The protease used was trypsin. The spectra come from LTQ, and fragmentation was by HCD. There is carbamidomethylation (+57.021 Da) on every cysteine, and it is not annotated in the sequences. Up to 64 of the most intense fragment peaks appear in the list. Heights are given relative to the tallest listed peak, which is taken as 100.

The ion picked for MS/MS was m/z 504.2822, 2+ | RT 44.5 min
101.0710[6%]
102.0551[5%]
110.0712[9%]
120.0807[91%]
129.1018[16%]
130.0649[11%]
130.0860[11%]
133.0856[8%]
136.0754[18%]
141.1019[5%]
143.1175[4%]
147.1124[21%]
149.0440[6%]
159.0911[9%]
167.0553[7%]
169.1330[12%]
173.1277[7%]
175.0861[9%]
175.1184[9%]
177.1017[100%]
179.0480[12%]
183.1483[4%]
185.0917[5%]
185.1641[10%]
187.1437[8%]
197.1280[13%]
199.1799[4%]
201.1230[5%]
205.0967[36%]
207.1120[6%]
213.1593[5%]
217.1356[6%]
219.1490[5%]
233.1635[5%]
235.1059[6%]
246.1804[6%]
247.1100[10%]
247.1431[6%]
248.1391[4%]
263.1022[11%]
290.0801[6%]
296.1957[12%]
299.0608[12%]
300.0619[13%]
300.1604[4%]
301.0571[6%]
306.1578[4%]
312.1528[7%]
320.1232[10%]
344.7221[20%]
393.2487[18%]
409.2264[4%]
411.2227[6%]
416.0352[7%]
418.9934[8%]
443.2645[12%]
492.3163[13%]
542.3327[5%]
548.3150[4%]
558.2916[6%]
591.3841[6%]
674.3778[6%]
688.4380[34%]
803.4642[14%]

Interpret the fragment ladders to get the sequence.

Precursor neutral mass is 1006.550 Da (m/z 504.2822, charge state 2+).

Here is the y series, read from the C-terminus and starting from water plus a proton (19.018):
y1 147.1124: +128.0946 = K
y2 246.1804: +99.0680 = V
y3 393.2487: +147.0683 = F
y4 492.3163: +99.0676 = V
y5 591.3841: +99.0678 = V
y6 688.4380: +97.0539 = P
y7 803.4642: +115.0262 = D
Going from the last y ion to the whole peptide (MH+): 204.09 = a mass that would fit F + G

From the N-terminus, the b series, with one proton (1.007) as its origin:
b2 205.0967: +204.0894 = a mass that would fit F + G
b3 320.1232: +115.0265 = D

Result: [204.0894]DPVVFVK, incomplete where a mass is shown.

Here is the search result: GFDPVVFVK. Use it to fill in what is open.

GF accounts for the 204.0894 gap (calc. 204.090).
The whole peptide comes to 1006.549 Da, against 1006.550 measured.

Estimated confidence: 99%
Labelled peaks: {"y1": 147.11, "y2": 246.18, "y3": 393.25, "y4": 492.32, "y5": 591.38, "y5(2+)": 296.20, "y6": 688.44, "y6(2+)": 344.72, "y7": 803.46, "b2": 205.10, "b3": 320.12, "y1-H2O": 129.10, "y1-NH3": 130.09, "a2": 177.10, "int PV-CO": 169.13, "int PV": 197.13, "int VF-CO": 219.15, "int FD-CO": 235.11, "int VF": 247.14, "int FD": 263.10, "int DPV": 312.15, "int DPVV": 411.22, "int PVVF": 443.26, "int PVVFV": 542.33, "F immonium": 120.08}